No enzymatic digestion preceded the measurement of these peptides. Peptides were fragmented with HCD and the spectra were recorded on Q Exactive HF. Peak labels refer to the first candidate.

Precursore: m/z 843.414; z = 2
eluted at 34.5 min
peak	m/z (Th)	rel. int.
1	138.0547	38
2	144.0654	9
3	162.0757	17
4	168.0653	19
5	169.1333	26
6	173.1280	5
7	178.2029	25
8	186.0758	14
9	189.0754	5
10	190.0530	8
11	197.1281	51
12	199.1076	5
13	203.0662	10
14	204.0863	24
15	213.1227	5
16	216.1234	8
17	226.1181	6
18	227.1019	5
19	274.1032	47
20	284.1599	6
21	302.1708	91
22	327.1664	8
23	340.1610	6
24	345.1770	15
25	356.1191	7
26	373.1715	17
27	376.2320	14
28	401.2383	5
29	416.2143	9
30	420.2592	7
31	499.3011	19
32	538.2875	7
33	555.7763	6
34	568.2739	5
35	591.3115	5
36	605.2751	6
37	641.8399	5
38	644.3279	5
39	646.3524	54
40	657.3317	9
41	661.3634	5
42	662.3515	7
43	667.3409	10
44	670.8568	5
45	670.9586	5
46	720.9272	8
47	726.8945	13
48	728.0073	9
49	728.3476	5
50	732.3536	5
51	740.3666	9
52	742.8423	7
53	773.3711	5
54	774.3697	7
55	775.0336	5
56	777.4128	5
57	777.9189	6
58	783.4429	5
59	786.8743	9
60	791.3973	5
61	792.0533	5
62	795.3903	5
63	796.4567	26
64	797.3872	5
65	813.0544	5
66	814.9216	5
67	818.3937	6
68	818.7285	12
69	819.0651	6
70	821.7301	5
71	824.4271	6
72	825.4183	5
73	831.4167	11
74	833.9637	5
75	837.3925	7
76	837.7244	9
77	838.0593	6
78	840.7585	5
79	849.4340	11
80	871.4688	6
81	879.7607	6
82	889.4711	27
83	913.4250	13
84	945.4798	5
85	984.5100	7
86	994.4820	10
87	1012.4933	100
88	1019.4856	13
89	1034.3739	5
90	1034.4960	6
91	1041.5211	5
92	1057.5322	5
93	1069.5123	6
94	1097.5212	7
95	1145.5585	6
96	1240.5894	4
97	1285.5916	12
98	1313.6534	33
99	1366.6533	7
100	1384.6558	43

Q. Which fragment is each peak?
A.
302.1708  y3 +PVS
401.2383  y4 +V
945.4798  y9
1145.5585  y11 +AE
1313.6534  y13 +PA
657.3317  y13²⁺
203.0662  b2 +SD
274.1032  b3 +A
373.1715  b4 +V
1069.5123  b11
1285.5916  b13 +SE
1384.6558  b14 +V
284.1599  y3-H2O
1366.6533  b14-H2O
732.3536  b15-H2O²⁺
345.1770  a4
1041.5211  a11
416.2143  int. KEAS

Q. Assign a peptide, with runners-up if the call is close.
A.
* SDAVPAAEKEASEVPVS, 99%